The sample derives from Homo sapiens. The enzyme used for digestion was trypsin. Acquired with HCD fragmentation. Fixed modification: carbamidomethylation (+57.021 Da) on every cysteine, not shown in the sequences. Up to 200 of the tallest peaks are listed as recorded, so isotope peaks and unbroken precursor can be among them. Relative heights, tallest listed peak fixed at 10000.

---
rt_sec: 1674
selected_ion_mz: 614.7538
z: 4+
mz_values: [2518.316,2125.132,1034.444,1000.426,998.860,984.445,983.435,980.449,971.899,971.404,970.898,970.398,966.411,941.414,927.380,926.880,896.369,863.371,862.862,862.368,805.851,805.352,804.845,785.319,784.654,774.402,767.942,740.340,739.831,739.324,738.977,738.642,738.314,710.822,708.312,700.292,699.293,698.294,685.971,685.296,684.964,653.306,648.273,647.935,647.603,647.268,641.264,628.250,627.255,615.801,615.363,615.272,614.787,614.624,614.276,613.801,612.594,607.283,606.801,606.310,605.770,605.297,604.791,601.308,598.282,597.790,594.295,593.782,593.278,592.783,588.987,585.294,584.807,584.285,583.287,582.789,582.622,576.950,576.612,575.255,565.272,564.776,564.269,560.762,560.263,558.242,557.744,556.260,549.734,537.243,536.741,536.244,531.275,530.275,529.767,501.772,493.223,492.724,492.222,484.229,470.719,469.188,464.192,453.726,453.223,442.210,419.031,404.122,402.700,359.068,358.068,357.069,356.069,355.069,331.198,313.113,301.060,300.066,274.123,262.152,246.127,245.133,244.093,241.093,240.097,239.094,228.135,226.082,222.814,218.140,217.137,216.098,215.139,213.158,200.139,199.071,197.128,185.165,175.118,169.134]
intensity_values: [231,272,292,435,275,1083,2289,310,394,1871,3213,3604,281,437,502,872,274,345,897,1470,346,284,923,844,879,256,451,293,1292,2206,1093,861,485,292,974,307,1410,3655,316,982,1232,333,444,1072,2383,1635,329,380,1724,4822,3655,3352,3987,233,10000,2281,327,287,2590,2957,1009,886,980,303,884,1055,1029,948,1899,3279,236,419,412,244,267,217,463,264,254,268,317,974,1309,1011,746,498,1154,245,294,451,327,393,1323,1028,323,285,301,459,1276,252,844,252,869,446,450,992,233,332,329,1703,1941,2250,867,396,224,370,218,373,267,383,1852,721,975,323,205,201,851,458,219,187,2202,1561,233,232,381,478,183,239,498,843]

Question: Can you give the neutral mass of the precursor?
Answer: 2454.986 Da, which is the difference m/z − 1.00728 multiplied by 4.

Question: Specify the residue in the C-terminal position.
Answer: Residue: arginine (R).

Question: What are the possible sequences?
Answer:
#1 NECISEDMGDEDKEERQESR (confidence 0.99)

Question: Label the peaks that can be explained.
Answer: y1 (175.118) | a2 (216.098) | b2-H2O (226.082) | b2 (244.093) | y2 (262.152) | y6++ (402.700) | b3 (404.122) | y8++ (531.275) | y14+++ (575.255) | y16+++ (647.268) | y16+++ M+1 (647.603) | y16+++ M+2 (647.935) | y16+++ M+3 (648.273) | y10++ (653.306) | y17+++ (684.964) | y17+++ M+1 (685.296) | y11++ (710.822) | y18+++ (738.314) | y18+++ M+1 (738.642) | y18+++ M+2 (738.977) | y12++ (739.324) | y12++ M+1 (739.831) | y13++ (804.845) | y13++ M+1 (805.352) | y13++ M+2 (805.851) | y14++ (862.368) | y15++ (926.880) | y15++ M+1 (927.380) | y16++ (970.398) | y16++ M+1 (970.898) | y16++ M+2 (971.404) | y16++ M+3 (971.899)

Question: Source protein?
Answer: BRCA1-A complex subunit RAP80 (UIMC1, Q96RL1), residues 346 to 365.

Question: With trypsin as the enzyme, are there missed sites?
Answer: 2 (after K13 and R16).

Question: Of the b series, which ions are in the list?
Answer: b2 and b3.

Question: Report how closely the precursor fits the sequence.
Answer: The mass error is -0.1 ppm, as the calculated m/z is 614.7539.